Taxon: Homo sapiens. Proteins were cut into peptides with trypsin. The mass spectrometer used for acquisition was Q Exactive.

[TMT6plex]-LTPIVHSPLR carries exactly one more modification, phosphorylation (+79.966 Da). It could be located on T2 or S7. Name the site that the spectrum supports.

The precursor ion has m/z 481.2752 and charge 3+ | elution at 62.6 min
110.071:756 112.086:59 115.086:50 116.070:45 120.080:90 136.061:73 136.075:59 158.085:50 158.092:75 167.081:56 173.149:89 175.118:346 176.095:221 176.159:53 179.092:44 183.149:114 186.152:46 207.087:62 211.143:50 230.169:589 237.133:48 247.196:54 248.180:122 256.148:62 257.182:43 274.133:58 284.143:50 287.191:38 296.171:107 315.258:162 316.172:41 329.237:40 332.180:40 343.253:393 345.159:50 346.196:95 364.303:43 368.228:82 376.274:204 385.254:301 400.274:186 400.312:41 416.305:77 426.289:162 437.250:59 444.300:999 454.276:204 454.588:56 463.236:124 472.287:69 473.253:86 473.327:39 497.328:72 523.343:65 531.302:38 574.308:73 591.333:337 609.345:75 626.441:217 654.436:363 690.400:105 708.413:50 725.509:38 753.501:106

[TMT6plex]-LTPIVHS[Phospho]PLR, with S7 as the site. b2 at 444.300, b4 at 654.436 and b5 at 753.501 will fit S7 but will not fit T2.

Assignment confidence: confident
Peak identities: immonium H = 110.071, immonium R-NH3 = 112.086, y1-NH3 = 158.092, y1 = 175.118, int(PI-CO) = 183.149, int(PI) = 211.143, cleaved tag = 230.169, int(VH) = 237.133, y5-H3PO4++ = 296.171, a1 = 315.258, b1 = 343.253, y5++ = 345.159, y3-NH3 = 368.228, y3 = 385.254, a2 = 416.305, b2-H2O = 426.289, b2 = 444.300, y4-H3PO4 = 454.276, b3-H2O = 523.343, y5-H3PO4 = 591.333, a4 = 626.441, b4 = 654.436, y6-H3PO4 = 690.400, a5 = 725.509, b5 = 753.501